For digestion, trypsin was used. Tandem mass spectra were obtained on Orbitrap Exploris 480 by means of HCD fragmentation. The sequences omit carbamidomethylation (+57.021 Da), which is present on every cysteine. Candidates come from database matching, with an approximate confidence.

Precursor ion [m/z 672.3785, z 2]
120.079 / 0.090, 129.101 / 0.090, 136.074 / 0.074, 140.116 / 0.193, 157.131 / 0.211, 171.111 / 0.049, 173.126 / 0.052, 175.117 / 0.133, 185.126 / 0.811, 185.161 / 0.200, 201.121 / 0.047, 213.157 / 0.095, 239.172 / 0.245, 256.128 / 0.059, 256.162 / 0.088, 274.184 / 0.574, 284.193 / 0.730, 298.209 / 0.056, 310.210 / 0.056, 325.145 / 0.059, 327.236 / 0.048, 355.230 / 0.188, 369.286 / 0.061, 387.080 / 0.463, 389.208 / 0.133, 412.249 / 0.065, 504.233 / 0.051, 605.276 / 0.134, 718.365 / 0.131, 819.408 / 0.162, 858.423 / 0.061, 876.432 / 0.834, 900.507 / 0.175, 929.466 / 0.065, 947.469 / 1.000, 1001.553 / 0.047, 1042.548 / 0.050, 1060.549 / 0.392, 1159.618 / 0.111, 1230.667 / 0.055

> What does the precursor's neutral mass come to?
Applying (m/z − 1.00728) × 2 yields 1342.742 Da.

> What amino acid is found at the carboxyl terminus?
Residue: arginine (R).

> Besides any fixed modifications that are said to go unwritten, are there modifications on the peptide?
No, none.

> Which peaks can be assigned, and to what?
157.131 [a2], 171.111 [AV internal], 173.126 [VT-CO internal], 175.117 [y1], 185.126 [b2], 185.161 [VI-CO internal], 201.121 [VT internal], 213.157 [VI internal], 274.184 [y2], 284.193 [b3], 389.208 [y3], 504.233 [y4], 605.276 [y5], 947.469 [y9], 1042.548 [y10-H2O], 1060.549 [y10], 1159.618 [y11]

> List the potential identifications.
IAVIVGSVTDDVR
Confidence in the match: high

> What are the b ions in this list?
b2 and b3.

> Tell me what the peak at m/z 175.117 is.
m/z 175.117 is identified as y1, representing the last residue (R), charge 1+.

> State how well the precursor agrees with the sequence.
The error is -2.4 ppm relative to the theoretical m/z of 672.3801.